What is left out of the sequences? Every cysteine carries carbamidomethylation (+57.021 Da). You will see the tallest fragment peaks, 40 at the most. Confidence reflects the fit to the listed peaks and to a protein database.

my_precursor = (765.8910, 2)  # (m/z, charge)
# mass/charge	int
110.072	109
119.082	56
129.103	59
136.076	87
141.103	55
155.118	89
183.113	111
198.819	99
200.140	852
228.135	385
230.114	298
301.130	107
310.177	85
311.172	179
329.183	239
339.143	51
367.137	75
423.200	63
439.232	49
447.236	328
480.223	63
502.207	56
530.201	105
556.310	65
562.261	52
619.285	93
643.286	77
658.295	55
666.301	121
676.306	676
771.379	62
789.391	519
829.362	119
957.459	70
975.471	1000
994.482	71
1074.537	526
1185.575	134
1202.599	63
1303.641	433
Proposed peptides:
1) NITQVWLGGDHYK: 99%
PTMs: none | Calculated monoisotopic mass: 1529.7627 Da | Intensity explained: 85% | Cleavages seen: 10 of 12 | Precursor neutral mass: 1529.767 Da | Order taken from the database: N1-I2, Y12-K13
Fragment assignments:
immonium H	110.07
y1-18	129.10
immonium Y	136.08
a2	200.14
b2	228.14
internal TQ	230.11
internal HY	301.13
y2	310.18
b3-18	311.17
b3	329.18
internal GGDH	367.14
b4-18	439.23
y3	447.24
b5	556.31
y4	562.26
y5	619.29
y6-18	658.30
y6	676.31
y7-18	771.38
y7	789.39
y8-18	957.46
y8	975.47
y9	1074.54
y10-17	1185.58
y10	1202.60
y11	1303.64

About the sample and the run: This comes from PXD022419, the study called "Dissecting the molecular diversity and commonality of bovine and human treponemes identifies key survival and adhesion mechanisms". Sample details: organism: Treponema phagedenis; material: cell pellet. Digestion was done with trypsin. Mass spectrometer used: Q Exactive.